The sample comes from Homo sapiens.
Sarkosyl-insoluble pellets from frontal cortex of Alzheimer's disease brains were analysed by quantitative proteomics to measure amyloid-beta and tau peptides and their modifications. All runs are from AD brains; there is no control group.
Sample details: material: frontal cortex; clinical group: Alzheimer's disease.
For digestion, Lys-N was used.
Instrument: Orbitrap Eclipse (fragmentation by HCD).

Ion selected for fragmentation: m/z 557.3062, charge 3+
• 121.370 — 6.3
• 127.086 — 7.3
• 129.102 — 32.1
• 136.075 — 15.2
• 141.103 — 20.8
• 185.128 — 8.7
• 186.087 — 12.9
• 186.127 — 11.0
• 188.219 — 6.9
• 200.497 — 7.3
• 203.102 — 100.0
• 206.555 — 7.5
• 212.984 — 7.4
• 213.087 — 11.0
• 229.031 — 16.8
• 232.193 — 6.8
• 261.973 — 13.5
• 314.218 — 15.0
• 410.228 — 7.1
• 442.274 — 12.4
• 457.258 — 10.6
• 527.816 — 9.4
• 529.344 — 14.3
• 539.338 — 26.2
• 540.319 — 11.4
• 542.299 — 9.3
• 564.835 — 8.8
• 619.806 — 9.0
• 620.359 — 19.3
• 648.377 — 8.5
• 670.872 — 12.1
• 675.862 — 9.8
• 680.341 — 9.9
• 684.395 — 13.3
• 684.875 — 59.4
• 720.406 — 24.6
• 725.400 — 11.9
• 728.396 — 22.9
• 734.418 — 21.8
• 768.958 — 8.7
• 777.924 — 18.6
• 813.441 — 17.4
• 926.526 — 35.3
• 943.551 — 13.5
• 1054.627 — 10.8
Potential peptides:
1. KK(cam)QIEELKGQEVSP, 40%
2. (cam)-KKQIEELKGQEVSP, 40%
3. K(cam)KQIEELKGQEVSP, 10%
4. something else, 10%
The peaks do not settle the modification site.
Protein match: Ubiquitin carboxyl-terminal hydrolase isozyme L1 (UCHL1, P09936)
Fragment annotation (best match): 203.102 [y2], 314.218 [b2], 442.274 [b3], 684.395 [b5], 813.441 [b6], 926.526 [b7], 1054.627 [b8], 527.816 [b8++], 620.359 [b10++], 684.875 [b11++], 734.418 [b12++], 777.924 [b13++], 675.862 [b11-H2O++], 725.400 [b12-H2O++], 186.087 [int GQ]